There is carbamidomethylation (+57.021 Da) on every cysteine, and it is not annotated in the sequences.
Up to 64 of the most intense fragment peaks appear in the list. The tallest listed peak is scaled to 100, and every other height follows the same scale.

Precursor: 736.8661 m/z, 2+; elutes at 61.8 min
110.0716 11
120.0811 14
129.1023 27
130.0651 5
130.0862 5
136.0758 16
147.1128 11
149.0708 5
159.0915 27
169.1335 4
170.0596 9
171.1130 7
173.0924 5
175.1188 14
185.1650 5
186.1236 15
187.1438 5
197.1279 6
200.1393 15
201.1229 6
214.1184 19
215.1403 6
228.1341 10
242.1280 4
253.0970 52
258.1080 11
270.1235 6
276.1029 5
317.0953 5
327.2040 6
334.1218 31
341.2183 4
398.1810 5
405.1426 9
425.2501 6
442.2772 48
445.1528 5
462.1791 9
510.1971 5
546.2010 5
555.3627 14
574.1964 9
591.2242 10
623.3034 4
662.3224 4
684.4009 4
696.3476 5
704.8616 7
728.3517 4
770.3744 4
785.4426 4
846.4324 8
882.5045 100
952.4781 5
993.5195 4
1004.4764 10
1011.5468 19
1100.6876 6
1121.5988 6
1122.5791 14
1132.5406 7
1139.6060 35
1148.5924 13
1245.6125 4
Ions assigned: 882.5045 is y(8), 442.2772 is y(4), 1139.6060 is y(10), 334.1218 is b(2), 159.0915 is imm W, 1011.5468 is y(9), 1122.5791 is y(10)-NH3, 175.1188 is y(1), 555.3627 is y(5), 258.1080 is int(QE), 591.2242 is b(4), 574.1964 is b(4)-NH3, 405.1426 is int(M[Oxidation]QE), 462.1791 is b(3), 704.8616 is prec-CH4SO++, 171.1130 is int(GL), 425.2501 is y(4)-NH3, 270.1235 is b(2)-CH4SO, 1121.5988 is y(10)-H2O, 276.1029 is int(M[Oxidation]Q), 445.1528 is b(3)-NH3, 398.1810 is b(3)-CH4SO, 684.4009 is y(6), 728.3517 is prec-NH3++
Assignment: WM[Oxidation]QEPTEIPGLR - 99%
Modifications: oxidation on M2
Formula: C65H101N17O20S
Monoisotopic mass: 1471.7130 Da
Explained intensity: 53%
Cleavages seen: 7 of 11
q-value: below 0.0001
Protein: Chitin-binding type-2 domain-containing protein (100122740, A0A7M7HDI1)
Position in protein: 466-477
Stretches of unproven order: W1-M2, P5-T6, P9-L11

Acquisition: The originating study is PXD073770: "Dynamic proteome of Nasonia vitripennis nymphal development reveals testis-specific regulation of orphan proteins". In terms of species, the sample is from Nasonia vitripennis. Digestion enzyme: trypsin. These spectra were measured on Q Exactive HF.